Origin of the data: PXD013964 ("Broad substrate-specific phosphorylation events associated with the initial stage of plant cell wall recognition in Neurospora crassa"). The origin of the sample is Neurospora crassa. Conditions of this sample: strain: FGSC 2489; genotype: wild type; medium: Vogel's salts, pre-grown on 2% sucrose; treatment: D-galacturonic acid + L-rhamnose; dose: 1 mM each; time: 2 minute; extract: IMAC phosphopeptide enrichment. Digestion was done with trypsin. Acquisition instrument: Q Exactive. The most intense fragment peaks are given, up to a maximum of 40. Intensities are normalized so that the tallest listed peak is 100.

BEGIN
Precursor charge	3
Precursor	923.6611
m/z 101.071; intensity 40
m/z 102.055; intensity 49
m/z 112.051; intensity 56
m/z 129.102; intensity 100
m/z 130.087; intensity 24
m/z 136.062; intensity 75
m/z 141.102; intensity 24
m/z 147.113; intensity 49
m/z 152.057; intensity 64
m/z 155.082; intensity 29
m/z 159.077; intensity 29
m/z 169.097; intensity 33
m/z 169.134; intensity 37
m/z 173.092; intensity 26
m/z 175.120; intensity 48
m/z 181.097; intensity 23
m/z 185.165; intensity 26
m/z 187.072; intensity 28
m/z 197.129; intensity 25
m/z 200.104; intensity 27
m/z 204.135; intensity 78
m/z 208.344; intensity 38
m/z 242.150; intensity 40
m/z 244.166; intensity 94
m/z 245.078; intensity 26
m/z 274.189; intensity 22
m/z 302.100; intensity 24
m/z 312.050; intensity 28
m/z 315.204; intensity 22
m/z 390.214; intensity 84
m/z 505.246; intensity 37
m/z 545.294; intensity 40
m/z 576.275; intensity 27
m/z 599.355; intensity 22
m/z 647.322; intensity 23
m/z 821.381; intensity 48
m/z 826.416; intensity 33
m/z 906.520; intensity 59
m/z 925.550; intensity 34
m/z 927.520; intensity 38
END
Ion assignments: y1 +K = 147.113, y2 +G = 204.135, y3 +W = 390.214, y4 +D = 505.246, y5 +A = 576.275, y6 +A = 647.322, y8 +SS = 821.381, y1-18 = 129.102, y1-17 = 130.087, int. GED = 302.100, immonium Q = 101.071, immonium E = 102.055
Top candidate: LPGEDS[Phospho]DS[Phospho]EDDEAQNGESSAADWGK
Certainty: 60%
Next best: LPGEDSDSEDDEAQNGES[Phospho]S[Phospho]AADWGK, 25%
Too few site-determining ions to place the modification firmly.
Protein match: DUF1531-domain-containing protein (NCU03630, Q1K7Q4) | Taxon: Neurospora crassa | Precursor neutral mass: 2767.961 Da